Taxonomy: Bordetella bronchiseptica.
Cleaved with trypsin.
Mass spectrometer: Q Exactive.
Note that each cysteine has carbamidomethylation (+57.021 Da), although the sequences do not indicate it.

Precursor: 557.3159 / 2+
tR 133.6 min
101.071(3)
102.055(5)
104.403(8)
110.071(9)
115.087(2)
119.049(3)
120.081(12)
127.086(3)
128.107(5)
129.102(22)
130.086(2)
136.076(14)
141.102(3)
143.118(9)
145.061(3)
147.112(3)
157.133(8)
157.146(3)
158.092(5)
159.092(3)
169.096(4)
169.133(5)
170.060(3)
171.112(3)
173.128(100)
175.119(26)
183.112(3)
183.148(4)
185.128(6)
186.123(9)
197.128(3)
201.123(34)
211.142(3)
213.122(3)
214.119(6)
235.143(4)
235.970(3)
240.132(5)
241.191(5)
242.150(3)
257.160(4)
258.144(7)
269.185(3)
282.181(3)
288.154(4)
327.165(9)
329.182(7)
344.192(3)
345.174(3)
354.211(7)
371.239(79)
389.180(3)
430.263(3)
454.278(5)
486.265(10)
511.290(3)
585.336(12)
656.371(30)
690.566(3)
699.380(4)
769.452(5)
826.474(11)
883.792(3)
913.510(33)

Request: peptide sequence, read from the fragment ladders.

The uncharged mass of the precursor at m/z 557.3159 (2+) is 1112.617 Da.

Take water plus a proton (19.018) as the start and read the y series from the C-terminus:
y1 175.119: +156.101 = R
y3 371.239: +196.120 = perhaps P + V (order unknown)
y4 486.265: +115.026 = D
y5 585.336: +99.071 = V
y6 656.371: +71.035 = A
y7 769.452: +113.081 = L/I
y8 826.474: +57.022 = G
y9 913.510: +87.036 = S
From the last y ion to the whole peptide (MH+): 200.11 = perhaps L/I + S, or T + V (order unknown)

We read the b series from the N-terminus, starting from a proton (1.007):
b2 201.123: +200.116 = perhaps L/I + S, or T + V (order unknown)
b3 288.154: +87.031 = S
b4 345.174: +57.020 = G

These singly charged ions give only part of the sequence: [gap 200.116]SGLAVD[gap 196.120]R. Any L could be I.

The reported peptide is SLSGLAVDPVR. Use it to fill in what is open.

The gap of 200.116 is SL, calculated 200.116.
The gap of 196.120 is PV, calculated 196.121.
Total: 1112.619 Da calculated, 1112.617 Da from the precursor.

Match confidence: almost certain
Peaks accounted for: int GL-CO 143.118; int SG 145.061; int LA-CO 157.133; y1-NH3 158.092; int PV-CO 169.133; int GL 171.112; a2 173.128; y1 175.119; b2-H2O 183.112; int LA 185.128; int PV 197.128; b2 201.123; int LSG-H2O 240.132; int GLA 242.150; y2-NH3 257.160; int LSG 258.144; b3 288.154; b4-H2O 327.165; int SGLA 329.182; b4 345.174; y3-NH3 354.211; y3 371.239; y4 486.265; b6-H2O 511.290; y5 585.336; y6 656.371; y7 769.452; y8 826.474; y9 913.510